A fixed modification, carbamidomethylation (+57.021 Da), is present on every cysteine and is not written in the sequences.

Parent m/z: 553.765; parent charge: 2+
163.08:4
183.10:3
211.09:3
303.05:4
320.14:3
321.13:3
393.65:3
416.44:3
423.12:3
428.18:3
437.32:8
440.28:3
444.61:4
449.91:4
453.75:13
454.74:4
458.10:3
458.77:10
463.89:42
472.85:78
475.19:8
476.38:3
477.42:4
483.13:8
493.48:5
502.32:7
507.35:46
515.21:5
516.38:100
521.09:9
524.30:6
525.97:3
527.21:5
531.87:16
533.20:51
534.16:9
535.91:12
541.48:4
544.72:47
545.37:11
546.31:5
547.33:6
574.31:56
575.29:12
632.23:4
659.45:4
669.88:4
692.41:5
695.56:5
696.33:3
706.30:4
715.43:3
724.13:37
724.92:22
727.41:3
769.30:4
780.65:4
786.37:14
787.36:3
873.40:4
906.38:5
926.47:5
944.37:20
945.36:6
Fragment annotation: 163.08 y_2 +SG, 533.20 y_6, 632.23 y_7 +V, 769.30 y_8 +H, 906.38 y_9 +H, 453.75 y_9^2+, 475.19 b_4, 574.31 b_5 +V, 786.37 b_7 +PD, 873.40 b_8 +S, 944.37 b_9 +A, 472.85 b_9^2+, 516.38 b_10^2+ +S, 515.21 y_6-H2O, 183.10 b_2-H2O, 320.14 b_3-H2O, 926.47 b_9-H2O, 544.72 precursor-H2O^2+, 476.38 b_4 isotope, 534.16 y_6 isotope, 575.29 b_5 isotope, 787.36 b_7 isotope, 945.36 b_9 isotope
Call: SLHHVPDSASG
Confidence: very strong
Theoretical neutral mass: 1105.5152 Da
Matched intensity: 57%
Cleavages seen: 8 of 10
Neutral mass: 1105.515 Da
Cleavage: one end was not made by the enzyme
Order not shown by the fragments: S1-L2, P6-D7

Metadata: Synthetic tryptic peptide pools, 1 h LC gradient, Orbitrap Fusion Lumos, DDA with HCD, ion trap CID, ETD fragmentation methods. Sample conditions: run type: standard; material: synthetic tryptic peptide pool. Fragmentation: CID. Fragment masses are of low resolution, good to about 0.5 m/z. Material: synthetic peptides.